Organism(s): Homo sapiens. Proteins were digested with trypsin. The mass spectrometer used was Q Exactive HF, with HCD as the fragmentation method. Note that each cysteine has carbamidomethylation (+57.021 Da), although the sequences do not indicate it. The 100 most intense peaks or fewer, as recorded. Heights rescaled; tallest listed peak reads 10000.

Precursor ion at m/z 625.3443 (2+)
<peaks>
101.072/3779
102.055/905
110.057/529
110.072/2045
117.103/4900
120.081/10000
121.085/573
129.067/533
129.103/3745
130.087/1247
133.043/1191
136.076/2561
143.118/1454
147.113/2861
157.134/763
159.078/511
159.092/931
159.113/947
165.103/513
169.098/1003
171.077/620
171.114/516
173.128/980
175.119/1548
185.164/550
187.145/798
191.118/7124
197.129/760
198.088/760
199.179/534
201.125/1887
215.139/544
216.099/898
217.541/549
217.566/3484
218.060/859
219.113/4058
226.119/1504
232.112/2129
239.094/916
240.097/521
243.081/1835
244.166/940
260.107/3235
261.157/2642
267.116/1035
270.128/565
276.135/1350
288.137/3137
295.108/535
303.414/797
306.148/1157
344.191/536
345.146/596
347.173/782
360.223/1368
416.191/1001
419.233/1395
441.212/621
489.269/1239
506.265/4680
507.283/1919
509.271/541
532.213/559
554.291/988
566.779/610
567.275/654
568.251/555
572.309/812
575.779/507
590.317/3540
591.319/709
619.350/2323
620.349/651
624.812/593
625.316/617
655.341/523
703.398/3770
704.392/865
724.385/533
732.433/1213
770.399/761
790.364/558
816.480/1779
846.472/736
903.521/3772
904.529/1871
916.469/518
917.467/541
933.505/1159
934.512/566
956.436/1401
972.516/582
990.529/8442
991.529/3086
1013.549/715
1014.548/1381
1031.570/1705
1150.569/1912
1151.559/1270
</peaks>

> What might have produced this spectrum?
{"AFQSLLTEVNK": 0.99}

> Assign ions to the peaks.
101.072 imm(Q), 102.055 imm(E), 120.081 imm(F), 121.085 imm(F) 13C, 129.103 y1-H2O, 130.087 y1-NH3, 147.113 y1, 191.118 a2, 219.113 b2, 261.157 y2, 347.173 b3, 360.223 y3, 416.191 b4-H2O, 489.269 y4, 507.283 y9-H2O 2+, 572.309 y5-H2O, 590.317 y5, 591.319 y5 13C, 703.398 y6, 816.480 y7, 903.521 y8, 904.529 y8 13C, 972.516 b9-NH3, 1013.549 y9-H2O, 1014.548 y9-NH3, 1031.570 y9

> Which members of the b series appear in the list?
b2 and b3.

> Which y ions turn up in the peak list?
y1, y2, y3, y4, y5, y6, y7, y8 and y9.